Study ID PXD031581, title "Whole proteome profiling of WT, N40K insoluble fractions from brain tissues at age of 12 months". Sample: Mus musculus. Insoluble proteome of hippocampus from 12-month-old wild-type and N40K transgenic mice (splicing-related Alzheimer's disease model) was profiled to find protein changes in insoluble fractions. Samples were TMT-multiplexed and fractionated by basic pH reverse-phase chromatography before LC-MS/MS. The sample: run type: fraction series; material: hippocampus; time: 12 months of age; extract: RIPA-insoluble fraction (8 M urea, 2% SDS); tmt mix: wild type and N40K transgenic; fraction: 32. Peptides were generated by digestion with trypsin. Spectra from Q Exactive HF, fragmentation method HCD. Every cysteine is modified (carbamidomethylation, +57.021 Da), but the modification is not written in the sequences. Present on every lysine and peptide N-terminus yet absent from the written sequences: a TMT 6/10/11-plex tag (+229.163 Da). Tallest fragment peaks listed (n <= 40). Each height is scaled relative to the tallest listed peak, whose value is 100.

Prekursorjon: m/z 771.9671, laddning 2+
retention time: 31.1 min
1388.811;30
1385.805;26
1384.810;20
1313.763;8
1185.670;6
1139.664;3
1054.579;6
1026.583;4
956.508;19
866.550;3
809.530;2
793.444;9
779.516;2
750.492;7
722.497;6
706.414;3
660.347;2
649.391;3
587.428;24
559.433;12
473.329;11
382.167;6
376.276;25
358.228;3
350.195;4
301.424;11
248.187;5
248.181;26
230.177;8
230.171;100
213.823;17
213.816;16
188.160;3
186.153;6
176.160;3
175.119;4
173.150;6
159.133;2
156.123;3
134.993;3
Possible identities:
1. KYSGCLK [99%]
PTMs: only the fixed ones
Intensity explained: 48%
Backbone bonds with an ion: 6 of 6
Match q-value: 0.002
Organism: Mus musculus
Order not fixed by the main ion series: none
Peak assignments: 230.171 (cleaved tag); 376.276 (y1); 587.428 (b1); 956.508 (y6); 559.433 (a1); 793.444 (y5); 750.492 (b2); 722.497 (a2); 1054.579 (b5); 1026.583 (a5); 649.391 (y3); 706.414 (y4); 809.530 (a3)